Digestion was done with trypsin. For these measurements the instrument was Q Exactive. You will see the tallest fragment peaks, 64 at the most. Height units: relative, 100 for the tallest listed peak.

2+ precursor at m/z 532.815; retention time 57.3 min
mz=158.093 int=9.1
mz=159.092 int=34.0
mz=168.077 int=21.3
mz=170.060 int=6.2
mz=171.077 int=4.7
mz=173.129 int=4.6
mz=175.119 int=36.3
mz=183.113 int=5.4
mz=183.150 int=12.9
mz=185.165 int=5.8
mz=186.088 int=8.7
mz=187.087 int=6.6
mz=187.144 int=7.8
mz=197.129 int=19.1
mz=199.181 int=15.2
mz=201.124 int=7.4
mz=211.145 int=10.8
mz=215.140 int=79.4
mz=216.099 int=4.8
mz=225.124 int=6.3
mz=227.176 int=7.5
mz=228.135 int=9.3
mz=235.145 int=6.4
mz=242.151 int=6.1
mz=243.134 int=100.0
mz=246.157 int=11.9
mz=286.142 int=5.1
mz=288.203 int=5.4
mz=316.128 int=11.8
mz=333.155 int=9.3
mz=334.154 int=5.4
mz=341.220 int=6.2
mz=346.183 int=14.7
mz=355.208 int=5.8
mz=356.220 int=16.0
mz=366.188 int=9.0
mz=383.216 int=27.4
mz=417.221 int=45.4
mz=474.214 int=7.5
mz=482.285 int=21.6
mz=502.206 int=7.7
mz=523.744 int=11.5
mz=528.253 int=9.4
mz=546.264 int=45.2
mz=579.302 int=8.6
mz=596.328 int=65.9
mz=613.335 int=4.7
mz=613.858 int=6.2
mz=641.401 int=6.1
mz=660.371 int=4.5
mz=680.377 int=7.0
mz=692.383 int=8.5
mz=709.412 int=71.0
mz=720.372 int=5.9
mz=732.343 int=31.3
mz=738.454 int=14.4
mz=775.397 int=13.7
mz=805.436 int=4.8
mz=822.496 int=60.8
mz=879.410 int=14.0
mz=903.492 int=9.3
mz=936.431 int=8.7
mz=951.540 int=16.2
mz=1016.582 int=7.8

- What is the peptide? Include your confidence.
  {"LEILNVHAR": 0.99}

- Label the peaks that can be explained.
  158.093 is y1-NH3, 175.119 is y1, 199.181 is internal IL-CO, 215.140 is a2, 225.124 is b2-H2O, 227.176 is internal IL, 228.135 is internal LN, 243.134 is b2, 246.157 is y2, 341.220 is internal ILN, 355.208 is y6++, 356.220 is b3, 366.188 is y3-NH3, 383.216 is y3, 482.285 is y4, 579.302 is y5-NH3, 596.328 is y5, 692.383 is y6-NH3, 709.412 is y6, 822.496 is y7, 951.540 is y8

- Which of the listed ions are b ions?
  b2 and b3.

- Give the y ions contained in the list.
  y1, y2, y3, y4, y5, y6, y7 and y8.

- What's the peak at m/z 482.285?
  m/z 482.285 = y4; the last 4 residues (VHAR), charge 1+.